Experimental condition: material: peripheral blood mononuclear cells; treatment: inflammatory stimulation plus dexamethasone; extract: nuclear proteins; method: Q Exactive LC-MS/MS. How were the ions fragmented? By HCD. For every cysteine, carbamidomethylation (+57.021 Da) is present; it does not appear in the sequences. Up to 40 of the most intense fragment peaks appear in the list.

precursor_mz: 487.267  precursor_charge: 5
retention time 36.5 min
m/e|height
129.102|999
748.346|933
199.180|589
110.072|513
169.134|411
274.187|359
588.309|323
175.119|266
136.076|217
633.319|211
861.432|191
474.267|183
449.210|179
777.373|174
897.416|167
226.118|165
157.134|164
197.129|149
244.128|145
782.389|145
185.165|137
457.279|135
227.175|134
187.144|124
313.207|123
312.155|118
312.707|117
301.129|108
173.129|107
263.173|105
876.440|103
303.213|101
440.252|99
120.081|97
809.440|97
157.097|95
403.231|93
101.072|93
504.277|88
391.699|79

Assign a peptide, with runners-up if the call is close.
PVDKIVLQKYHTIN[Deamidated]GHNAEVR [99%]

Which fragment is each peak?
- 101.072: immonium Q
- 110.072: immonium H
- 136.076: immonium Y
- 169.134: a2
- 175.119: y1
- 197.129: b2
- 274.187: y2
- 312.155: b3
- 391.699: y7++
- 403.231: y3
- 440.252: b4
- 449.210: y8++
- 474.267: y4
- 588.309: y5
- 782.389: y7
- 897.416: y8

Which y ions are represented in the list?
y1, y2, y3, y4, y5, y7 and y8.

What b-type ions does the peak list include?
b2, b3 and b4.